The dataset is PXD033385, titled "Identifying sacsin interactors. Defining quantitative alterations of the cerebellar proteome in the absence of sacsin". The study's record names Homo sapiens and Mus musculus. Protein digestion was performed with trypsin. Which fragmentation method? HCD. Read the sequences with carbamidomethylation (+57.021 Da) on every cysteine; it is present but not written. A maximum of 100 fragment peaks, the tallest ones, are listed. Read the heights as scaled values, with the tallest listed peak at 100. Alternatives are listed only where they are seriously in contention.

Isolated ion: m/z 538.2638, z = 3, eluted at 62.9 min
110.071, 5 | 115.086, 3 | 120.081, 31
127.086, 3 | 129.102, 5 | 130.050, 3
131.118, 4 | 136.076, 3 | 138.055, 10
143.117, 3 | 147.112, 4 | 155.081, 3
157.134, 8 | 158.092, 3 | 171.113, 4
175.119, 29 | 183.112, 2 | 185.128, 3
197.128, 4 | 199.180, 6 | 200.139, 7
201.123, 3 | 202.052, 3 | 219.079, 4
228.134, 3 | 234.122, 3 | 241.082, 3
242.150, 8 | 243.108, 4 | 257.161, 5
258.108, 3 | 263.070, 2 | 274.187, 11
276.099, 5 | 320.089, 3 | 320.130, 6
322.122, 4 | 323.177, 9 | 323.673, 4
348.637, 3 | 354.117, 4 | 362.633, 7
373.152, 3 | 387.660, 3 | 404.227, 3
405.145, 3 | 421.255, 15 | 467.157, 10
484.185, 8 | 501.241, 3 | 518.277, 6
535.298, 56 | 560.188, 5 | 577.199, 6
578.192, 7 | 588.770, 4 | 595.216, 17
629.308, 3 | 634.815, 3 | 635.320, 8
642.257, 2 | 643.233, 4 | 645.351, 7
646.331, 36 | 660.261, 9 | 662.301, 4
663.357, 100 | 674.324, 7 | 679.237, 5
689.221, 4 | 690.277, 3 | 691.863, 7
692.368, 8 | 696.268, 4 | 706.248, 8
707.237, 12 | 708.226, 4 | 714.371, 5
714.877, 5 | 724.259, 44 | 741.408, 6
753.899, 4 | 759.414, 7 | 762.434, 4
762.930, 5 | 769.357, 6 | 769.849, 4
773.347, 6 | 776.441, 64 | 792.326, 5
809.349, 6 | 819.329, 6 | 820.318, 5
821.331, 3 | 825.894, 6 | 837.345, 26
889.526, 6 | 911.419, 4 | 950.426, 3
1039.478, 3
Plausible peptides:
  FGDM[+15.9949]QEIIQNFVR (prob. 0.99)
Modified residues: oxidation on M4 | Molecular formula: C71H109N19O22S | Calculated monoisotopic mass: 1611.7715 Da | Precursor error: -1.2 ppm | Share of listed intensity explained: 65% | Cleavages seen: 9 of 12 | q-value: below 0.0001 | Observed mass: 1611.770 Da | Residues the ladder does not order: F1-M4
Fragment annotation: imm F at 120.081, y1-NH3 at 158.092, y1 at 175.119, int. IQ at 242.150, int. QN at 243.108, y2-NH3 at 257.161, int. QE at 258.108, int. DM[+15.9949] at 263.070, y2 at 274.187, int. M[+15.9949]Q at 276.099, int. GDM[+15.9949] at 320.089, y3-NH3 at 404.227, int. M[+15.9949]QE at 405.145, y3 at 421.255, b4 at 467.157, y4 at 535.298, b5-NH3 at 578.192, b5 at 595.216, y5-NH3 at 646.331, b6-CH4SO at 660.261, y5 at 663.357, a6 at 696.268, b6-H2O at 706.248, b6-NH3 at 707.237, b6 at 724.259, y6-NH3 at 759.414, b7-CH4SO at 773.347, y6 at 776.441, a7 at 809.349, b7-H2O at 819.329, b7-NH3 at 820.318, b7 at 837.345, y7 at 889.526, b8 at 950.426